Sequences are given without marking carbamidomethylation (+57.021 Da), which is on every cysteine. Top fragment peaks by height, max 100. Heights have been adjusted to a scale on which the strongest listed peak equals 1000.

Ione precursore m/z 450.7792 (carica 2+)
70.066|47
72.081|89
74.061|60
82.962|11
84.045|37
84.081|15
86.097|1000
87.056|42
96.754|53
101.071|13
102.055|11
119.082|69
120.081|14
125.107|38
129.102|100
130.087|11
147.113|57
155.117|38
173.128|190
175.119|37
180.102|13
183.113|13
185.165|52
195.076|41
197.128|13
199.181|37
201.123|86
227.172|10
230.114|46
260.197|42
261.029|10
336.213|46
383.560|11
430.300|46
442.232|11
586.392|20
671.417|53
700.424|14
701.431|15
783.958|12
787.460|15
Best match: LSNGVAVLK
Certainty: almost certain, 99%
Next best: -
Modifications: none
Calculated mass: 899.5440 Da
Precursor error: -0.2 ppm
Bond coverage: 6 of 8
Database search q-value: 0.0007
Source protein: Heat shock protein 60 (TRIADDRAFT_54071, B3RR11)
Location: 398-406
Annotation: Imm-V = 72.081 | Imm-K-NH3 = 84.081 | Imm-L/I = 86.097 | Imm-N = 87.056 | y1-H2O = 129.102 | y1-NH3 = 130.087 | y1 = 147.113 | a2 = 173.128 | b2-H2O = 183.113 | b2 = 201.123 | y2 = 260.197 | y4 = 430.300 | y6 = 586.392 | y7 = 700.424 | y8 = 787.460

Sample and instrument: Organism(s): Trichoplax sp. H2. Experimental condition: material: whole animals. Protease for the digest: trypsin. Fragmentation by HCD; spectra measured on Q Exactive.